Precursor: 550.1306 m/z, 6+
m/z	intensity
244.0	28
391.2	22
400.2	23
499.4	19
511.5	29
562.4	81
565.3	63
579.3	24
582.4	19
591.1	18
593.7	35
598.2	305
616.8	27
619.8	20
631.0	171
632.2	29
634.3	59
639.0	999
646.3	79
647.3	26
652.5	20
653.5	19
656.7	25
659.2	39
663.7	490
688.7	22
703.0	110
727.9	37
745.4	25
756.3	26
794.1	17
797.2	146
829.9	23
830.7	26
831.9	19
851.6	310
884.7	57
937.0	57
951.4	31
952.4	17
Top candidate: TASAHLKGGAKRVIISAPSKDAPMYVVGVNEE, 0.90
Modifications: none
Monoisotopic mass: 3294.7394 Da
Precursor error: +0.2 ppm
Bond coverage: 4 of 31
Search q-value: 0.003
Protein match: Glyceraldehyde-3-phosphate dehydrogenase 1 (tdh1, P78958)
Residues: 107-138
Taxon: Schizosaccharomyces pombe
Observed mass: 3294.740 Da
Stretches of unproven order: T1-M24, V27-V29, N30-E32
Peaks accounted for:
391.2  y3+
646.3  y6+
647.3  y6+ isotope
745.4  y7+
797.2  b24+++
851.6  b25+++

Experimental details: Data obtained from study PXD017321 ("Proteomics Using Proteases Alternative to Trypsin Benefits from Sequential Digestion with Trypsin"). Species: Schizosaccharomyces pombe OY26. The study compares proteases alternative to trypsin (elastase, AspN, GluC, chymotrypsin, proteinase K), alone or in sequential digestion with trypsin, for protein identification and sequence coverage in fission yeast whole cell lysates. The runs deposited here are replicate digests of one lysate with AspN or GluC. Recorded for this sample: strain: oy26; material: whole cell lysate; extract: in-gel digest with GluC. Peptides were produced with Glu-C as the protease. Mass spectrometer LTQ Orbitrap Elite, fragmentation CID. Low-resolution MS/MS; allow 0.5 m/z on fragment masses.